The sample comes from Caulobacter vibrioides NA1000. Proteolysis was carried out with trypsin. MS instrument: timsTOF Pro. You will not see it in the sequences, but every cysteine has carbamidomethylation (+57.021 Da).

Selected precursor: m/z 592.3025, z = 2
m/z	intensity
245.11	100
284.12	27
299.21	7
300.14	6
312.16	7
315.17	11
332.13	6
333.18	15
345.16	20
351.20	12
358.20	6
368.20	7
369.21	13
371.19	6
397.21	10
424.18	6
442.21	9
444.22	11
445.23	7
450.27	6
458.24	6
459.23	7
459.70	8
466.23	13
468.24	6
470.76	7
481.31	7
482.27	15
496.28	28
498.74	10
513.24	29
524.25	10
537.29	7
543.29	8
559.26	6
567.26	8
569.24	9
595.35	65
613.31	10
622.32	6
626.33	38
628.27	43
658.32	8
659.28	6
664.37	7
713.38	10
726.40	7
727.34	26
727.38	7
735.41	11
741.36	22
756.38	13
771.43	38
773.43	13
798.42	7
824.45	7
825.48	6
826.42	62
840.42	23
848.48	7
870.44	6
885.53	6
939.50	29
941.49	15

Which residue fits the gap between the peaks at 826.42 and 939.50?
The peaks are 113.08 apart, matching leucine or isoleucine (L/I) with residue mass 113.08.

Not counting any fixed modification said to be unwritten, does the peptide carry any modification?
No.

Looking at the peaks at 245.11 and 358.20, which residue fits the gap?
The gap comes to 113.09. The residue that fits is leucine or isoleucine (L/I), residue mass 113.08.

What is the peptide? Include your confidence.
VVDPAICALPE 0.98

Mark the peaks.
y2 = 245.11, y3 = 358.20, y8 = 870.44, b5 = 482.27, b6 = 595.35, b8 = 826.42, b9 = 939.50, a8 = 798.42, int VDP = 312.16, int AIC = 345.16, int DPAI = 397.21, int PAICAL = 626.33

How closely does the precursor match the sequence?
That is an error of -4.2 ppm, since the calculated m/z is 592.3050.

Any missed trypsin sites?
None present.